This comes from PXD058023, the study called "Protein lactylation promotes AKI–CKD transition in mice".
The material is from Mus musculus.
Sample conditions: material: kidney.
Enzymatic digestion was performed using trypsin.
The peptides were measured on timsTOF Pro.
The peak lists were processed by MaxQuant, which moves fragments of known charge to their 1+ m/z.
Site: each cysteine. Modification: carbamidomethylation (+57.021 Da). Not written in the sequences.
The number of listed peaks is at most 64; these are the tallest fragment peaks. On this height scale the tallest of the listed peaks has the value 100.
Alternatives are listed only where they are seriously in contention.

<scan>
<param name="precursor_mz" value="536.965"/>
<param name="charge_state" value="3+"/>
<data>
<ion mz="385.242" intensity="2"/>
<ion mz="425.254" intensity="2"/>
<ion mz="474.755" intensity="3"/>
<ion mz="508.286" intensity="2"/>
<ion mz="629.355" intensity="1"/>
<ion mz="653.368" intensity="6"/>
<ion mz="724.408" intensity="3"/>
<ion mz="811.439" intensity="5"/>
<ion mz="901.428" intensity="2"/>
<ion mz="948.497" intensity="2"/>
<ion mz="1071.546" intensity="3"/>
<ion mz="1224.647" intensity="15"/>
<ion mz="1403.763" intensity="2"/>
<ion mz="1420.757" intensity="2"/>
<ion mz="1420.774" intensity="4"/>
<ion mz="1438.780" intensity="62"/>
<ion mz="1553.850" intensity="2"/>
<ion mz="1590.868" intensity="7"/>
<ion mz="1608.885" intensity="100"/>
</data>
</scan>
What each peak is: 425.254 -> y3 +IHR, 653.368 -> y5 +DI, 724.408 -> y6 +A, 811.439 -> y7 +S, 948.497 -> y8 +H, 474.755 -> y8++, 1224.647 -> y10 +YI, 1438.780 -> y11 +K[+86.0368], 385.242 -> b3 +GLK[+86.0368], 1071.546 -> b9, 1420.774 -> y11-H2O, 1608.885 -> precursor
Hits:
#1 GLK[+86.0368]YIHSADIIHR	probable
PTMs: hydroxyisobutyrylation on K3
Elemental formula: C73H117N21O20
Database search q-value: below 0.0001
From protein: Mitogen-activated protein kinase 14 (Mapk14, P47811)
Organism: Mus musculus
Residues whose order the peaks leave open: G1-L2, Y4-I5, I11-R13